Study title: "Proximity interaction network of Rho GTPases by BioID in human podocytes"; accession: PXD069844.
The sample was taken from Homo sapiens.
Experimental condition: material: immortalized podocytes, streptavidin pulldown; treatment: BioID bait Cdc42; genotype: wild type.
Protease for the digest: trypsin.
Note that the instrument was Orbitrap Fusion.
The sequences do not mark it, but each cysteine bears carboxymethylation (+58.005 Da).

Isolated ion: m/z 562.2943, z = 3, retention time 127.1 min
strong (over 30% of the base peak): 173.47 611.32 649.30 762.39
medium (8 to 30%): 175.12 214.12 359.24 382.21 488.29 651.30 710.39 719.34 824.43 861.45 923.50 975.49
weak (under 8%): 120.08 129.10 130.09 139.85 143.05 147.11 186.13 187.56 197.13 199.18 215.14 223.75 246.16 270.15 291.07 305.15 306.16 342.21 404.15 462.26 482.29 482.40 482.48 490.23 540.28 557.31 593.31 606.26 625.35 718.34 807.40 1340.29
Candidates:
#1 PGVQSAAVNVICELAR	0.98
Molecular formula: C71H121N21O24S
Calculated mass: 1683.8614 Da
Cleavages seen: 11 of 15
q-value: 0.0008
Taxon: Homo sapiens
Order taken from the database: P1-Q4, S5-A6
Peaks accounted for:
y1 175.12
y2 246.16
y3 359.24
y4 488.29
y5 649.30
y6 762.39
y7 861.45
y8 975.49
b4 382.21
b6 540.28
b7 611.32
b8 710.39
b9 824.43
b10 923.50
y3-NH3 342.21
b7-H2O 593.31
b9-NH3 807.40
internal VN-CO 186.13
internal VN 214.12
internal CE 291.07